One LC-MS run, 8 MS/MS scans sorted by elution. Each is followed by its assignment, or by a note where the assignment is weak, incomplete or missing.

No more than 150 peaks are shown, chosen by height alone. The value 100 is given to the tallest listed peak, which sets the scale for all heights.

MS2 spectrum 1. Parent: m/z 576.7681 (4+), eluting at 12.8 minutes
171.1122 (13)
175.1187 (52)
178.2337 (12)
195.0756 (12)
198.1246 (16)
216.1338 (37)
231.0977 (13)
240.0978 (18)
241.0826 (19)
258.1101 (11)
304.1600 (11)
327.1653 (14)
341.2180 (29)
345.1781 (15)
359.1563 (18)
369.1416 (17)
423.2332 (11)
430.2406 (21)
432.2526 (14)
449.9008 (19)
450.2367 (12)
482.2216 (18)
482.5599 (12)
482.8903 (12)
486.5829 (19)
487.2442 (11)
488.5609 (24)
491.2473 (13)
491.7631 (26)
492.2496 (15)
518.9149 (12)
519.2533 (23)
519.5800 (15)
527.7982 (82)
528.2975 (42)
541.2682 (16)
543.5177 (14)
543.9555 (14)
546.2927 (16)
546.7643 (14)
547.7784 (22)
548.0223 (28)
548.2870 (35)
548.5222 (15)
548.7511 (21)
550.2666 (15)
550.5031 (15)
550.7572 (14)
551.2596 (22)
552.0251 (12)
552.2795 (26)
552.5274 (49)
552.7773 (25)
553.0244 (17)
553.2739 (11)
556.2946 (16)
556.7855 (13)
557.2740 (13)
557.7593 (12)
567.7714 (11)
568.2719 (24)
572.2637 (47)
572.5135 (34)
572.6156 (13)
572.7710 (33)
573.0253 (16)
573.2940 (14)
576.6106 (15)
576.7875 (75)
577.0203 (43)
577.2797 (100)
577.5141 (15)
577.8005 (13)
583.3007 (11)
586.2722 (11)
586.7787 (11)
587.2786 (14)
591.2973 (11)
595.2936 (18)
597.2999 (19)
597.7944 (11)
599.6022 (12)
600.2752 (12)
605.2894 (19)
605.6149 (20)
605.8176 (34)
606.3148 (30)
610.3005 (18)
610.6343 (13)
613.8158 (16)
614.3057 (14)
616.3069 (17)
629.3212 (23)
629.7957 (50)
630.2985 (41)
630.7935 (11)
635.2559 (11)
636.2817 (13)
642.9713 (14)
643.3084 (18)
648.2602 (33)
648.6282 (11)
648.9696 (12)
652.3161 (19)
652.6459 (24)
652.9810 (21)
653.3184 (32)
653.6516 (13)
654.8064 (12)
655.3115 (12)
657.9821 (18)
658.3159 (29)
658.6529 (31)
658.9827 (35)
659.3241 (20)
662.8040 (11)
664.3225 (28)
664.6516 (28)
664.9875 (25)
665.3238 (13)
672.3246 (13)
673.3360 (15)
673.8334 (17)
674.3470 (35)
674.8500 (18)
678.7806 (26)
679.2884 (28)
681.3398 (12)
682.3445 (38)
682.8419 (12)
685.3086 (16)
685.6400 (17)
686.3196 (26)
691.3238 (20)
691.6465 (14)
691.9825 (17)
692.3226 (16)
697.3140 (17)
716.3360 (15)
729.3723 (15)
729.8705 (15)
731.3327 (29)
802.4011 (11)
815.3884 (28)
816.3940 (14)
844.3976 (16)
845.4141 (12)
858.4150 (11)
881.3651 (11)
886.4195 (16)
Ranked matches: unassigned

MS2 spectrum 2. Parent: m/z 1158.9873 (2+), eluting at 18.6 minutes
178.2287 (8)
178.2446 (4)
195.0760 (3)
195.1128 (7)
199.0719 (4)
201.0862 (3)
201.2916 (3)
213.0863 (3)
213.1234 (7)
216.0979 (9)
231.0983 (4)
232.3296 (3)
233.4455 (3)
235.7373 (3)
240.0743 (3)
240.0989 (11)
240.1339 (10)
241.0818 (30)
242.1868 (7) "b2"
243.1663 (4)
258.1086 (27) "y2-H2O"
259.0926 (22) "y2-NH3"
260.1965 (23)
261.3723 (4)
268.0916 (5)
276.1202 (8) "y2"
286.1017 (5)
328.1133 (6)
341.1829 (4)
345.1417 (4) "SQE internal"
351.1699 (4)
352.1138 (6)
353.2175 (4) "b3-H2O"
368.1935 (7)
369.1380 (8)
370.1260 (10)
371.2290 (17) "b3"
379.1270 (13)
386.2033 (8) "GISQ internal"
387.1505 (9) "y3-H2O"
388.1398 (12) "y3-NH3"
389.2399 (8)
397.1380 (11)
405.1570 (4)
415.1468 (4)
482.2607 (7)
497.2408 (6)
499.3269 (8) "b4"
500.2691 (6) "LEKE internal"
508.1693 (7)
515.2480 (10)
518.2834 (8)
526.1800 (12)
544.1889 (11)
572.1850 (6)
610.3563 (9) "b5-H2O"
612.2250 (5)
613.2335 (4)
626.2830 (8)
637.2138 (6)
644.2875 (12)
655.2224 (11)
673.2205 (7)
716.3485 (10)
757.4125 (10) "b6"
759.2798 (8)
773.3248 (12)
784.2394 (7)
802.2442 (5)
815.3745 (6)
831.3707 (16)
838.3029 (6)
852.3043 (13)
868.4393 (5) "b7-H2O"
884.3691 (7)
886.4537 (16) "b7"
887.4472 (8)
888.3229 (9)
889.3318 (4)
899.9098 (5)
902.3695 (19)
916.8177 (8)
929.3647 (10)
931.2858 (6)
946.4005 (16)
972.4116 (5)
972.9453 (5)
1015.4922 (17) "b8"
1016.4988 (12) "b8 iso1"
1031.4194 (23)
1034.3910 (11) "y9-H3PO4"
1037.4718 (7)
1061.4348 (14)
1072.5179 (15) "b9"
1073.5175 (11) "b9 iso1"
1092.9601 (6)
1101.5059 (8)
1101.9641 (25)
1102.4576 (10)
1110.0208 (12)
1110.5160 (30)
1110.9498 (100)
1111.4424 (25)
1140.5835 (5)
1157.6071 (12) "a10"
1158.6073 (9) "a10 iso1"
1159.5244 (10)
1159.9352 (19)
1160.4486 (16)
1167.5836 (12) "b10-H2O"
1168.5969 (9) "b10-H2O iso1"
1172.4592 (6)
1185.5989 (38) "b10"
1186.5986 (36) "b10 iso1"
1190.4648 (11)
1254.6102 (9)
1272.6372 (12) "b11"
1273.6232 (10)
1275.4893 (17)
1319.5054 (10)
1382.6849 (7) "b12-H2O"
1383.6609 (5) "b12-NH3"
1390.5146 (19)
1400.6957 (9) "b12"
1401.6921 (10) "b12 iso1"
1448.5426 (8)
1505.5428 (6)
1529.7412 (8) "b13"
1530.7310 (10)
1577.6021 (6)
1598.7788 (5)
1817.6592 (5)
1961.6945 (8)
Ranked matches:
#1 KLEKEEEEGISQES[Phospho]SEEEQ - 0.70
#2 KLEKEEEEGISQESS[Phospho]EEEQ - 0.30
The site of the modification is ambiguous.

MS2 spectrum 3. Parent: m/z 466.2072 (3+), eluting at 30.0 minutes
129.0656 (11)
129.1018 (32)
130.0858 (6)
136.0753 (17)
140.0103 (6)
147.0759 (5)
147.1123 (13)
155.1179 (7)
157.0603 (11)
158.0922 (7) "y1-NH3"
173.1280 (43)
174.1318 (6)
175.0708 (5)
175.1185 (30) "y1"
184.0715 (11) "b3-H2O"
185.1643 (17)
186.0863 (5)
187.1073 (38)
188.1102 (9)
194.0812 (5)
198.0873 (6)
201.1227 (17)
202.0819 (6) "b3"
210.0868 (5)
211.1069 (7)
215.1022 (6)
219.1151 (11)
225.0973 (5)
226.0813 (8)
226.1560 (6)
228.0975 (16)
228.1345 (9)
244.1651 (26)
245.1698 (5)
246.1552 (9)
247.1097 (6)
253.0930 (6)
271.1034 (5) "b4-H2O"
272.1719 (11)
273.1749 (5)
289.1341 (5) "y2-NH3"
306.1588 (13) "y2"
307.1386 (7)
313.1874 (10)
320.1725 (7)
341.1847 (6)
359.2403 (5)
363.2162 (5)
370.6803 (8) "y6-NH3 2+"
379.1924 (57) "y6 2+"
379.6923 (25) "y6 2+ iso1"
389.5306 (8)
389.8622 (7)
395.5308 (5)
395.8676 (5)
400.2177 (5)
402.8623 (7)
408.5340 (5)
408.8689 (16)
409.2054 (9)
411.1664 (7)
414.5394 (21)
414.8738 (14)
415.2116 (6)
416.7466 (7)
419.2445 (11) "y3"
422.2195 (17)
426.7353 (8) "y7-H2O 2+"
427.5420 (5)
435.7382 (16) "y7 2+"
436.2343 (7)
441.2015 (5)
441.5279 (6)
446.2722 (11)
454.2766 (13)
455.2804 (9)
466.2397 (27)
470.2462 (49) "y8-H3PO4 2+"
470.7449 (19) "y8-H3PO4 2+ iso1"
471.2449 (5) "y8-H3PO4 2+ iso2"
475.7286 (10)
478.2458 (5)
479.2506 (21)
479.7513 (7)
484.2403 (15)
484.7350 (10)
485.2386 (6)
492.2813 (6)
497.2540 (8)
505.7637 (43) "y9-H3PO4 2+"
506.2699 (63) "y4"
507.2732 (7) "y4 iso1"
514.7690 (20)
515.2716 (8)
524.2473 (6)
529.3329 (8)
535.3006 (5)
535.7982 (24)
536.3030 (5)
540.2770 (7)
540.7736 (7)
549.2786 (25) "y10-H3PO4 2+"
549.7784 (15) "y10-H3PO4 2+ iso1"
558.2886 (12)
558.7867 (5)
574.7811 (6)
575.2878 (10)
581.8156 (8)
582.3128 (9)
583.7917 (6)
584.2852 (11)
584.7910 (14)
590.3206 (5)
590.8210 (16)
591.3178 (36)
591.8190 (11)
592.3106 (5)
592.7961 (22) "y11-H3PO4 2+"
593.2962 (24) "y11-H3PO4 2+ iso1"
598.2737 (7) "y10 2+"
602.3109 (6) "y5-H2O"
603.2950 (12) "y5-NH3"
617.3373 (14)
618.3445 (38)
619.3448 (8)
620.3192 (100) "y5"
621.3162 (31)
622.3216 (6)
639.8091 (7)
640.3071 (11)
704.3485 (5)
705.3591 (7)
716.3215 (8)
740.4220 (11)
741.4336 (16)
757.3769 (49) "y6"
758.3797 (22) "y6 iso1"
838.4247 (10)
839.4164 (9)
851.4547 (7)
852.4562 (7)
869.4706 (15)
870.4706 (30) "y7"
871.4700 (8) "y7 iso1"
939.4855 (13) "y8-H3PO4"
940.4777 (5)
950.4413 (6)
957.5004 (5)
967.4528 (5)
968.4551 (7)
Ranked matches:
#1 GGSSAS[Phospho]LHNSLMR - 0.60
#2 GGSS[Phospho]ASLHNSLMR - 0.35
The site of the modification is ambiguous.
Protein match: Sodium/potassium/calcium exchanger 2 (Slc24a2, Q8BUN9); Location: 332-344

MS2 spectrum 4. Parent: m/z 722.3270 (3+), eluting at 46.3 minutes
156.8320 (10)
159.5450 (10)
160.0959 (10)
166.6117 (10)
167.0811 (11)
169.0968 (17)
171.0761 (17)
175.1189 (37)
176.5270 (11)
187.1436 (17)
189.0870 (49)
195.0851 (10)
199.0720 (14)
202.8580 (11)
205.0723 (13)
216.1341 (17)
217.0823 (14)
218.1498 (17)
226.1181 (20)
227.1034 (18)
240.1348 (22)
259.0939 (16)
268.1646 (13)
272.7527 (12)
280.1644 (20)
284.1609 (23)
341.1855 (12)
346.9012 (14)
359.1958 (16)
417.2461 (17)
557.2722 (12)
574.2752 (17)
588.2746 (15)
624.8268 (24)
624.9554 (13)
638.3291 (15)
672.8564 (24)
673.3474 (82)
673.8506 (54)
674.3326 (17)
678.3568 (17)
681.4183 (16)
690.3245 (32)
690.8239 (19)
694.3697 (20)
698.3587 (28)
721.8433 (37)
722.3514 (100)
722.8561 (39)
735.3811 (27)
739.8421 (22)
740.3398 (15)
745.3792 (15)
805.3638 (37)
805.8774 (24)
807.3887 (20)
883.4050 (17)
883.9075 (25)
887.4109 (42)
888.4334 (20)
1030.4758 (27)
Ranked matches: none found

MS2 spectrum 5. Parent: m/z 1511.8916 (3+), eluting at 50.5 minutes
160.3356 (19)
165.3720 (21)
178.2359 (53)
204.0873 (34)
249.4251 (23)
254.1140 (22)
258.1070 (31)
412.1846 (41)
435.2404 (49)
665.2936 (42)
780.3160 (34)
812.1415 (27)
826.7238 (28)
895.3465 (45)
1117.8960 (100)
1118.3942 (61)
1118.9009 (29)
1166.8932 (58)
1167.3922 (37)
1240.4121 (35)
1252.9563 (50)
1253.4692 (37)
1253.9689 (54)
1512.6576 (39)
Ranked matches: no peptide assigned

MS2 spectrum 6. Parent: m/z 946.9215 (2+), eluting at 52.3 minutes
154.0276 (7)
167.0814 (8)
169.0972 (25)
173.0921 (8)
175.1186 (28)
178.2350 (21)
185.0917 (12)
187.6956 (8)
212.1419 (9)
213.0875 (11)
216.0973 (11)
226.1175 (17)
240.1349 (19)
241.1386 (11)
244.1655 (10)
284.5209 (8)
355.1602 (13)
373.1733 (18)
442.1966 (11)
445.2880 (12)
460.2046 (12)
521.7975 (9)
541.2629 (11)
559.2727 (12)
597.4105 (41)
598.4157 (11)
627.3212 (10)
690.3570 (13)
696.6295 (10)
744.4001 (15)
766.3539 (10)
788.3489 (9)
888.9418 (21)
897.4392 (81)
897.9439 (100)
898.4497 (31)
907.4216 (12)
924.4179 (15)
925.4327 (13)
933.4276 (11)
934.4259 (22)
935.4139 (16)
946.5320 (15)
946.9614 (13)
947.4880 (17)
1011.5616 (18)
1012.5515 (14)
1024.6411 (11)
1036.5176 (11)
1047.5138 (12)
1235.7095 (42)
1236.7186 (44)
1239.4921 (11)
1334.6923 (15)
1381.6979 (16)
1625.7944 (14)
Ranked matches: none found

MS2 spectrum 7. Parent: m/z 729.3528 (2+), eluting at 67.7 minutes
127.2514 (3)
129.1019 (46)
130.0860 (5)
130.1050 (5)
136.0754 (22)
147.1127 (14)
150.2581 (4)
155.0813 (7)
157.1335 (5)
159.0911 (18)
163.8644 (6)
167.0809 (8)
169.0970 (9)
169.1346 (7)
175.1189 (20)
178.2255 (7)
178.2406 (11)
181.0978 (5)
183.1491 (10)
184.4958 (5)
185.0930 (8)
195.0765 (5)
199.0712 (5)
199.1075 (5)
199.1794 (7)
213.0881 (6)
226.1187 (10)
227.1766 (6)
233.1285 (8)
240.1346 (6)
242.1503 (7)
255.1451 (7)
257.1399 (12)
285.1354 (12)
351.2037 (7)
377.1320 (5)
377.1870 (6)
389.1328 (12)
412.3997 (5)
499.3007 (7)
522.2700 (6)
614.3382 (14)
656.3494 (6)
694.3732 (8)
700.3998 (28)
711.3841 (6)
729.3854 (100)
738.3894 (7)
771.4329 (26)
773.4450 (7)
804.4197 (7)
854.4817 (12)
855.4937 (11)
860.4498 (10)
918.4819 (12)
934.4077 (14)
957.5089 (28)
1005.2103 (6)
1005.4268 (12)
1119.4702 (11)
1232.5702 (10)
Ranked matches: none found

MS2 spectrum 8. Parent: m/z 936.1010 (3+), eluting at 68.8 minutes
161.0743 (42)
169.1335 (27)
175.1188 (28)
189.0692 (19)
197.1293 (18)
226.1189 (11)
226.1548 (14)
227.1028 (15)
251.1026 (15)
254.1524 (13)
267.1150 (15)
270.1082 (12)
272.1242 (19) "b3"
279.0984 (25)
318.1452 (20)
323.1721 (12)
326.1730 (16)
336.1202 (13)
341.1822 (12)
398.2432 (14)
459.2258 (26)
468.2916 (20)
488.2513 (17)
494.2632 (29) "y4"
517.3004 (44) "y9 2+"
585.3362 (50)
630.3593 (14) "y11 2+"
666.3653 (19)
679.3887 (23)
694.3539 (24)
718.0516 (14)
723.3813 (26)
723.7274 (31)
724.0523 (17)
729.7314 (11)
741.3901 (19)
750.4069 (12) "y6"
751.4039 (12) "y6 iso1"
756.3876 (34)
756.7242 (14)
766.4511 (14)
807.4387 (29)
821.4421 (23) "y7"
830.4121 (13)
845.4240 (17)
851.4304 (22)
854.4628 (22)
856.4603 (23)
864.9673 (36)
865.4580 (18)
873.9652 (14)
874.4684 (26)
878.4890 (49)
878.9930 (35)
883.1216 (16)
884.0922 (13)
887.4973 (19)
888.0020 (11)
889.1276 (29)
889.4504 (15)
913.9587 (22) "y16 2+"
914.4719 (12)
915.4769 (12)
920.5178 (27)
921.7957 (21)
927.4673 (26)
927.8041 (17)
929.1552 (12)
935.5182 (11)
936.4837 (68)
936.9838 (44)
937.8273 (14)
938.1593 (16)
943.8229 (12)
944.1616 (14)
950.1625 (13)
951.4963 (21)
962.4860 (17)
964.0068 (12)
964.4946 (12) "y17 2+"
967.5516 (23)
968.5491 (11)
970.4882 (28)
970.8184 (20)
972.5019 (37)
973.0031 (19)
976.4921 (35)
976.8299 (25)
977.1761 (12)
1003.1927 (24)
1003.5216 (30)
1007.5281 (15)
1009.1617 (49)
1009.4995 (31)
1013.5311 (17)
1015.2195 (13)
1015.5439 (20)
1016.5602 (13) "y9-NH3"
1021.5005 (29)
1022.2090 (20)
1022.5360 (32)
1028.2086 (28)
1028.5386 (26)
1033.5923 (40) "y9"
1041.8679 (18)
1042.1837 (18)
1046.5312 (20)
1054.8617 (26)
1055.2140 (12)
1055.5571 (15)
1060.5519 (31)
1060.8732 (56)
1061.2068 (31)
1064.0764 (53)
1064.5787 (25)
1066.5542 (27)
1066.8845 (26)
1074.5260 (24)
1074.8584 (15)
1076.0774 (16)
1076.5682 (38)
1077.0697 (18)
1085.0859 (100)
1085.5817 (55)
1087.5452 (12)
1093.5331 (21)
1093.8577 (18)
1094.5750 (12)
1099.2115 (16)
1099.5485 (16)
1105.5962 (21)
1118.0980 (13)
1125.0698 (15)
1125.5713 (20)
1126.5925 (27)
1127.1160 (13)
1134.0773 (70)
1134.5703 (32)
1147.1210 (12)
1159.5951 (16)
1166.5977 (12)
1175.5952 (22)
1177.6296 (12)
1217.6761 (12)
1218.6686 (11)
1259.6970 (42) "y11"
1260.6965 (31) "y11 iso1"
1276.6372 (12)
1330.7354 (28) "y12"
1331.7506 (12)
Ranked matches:
#1 GDVMSTAC[Carbamidomethyl]GTPGY[Phospho]VAPEVLAQKPYSK - 0.60
#2 GDVMSTAC[Carbamidomethyl]GT[Phospho]PGYVAPEVLAQKPYSK - 0.15
#3 GDVMS[Phospho]TAC[Carbamidomethyl]GTPGYVAPEVLAQKPYSK - 0.10
#4 GDVMST[Phospho]AC[Carbamidomethyl]GTPGYVAPEVLAQKPYSK - 0.05
The site of the modification is ambiguous.
Protein match: Calcium/calmodulin-dependent protein kinase type 1D (Camk1d, Q8BW96); Location: 175-200

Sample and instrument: organism=Mus musculus. Sample conditions: strain: C57; material: sensorimotor cortex homogenate; treatment: monomeric alpha-synuclein (control); time: 3 months post-injection; extract: phosphopeptide enrichment (PolyMAC). The proteins were cleaved with trypsin. Recorded with HCD fragmentation (instrument: Orbitrap Fusion Lumos).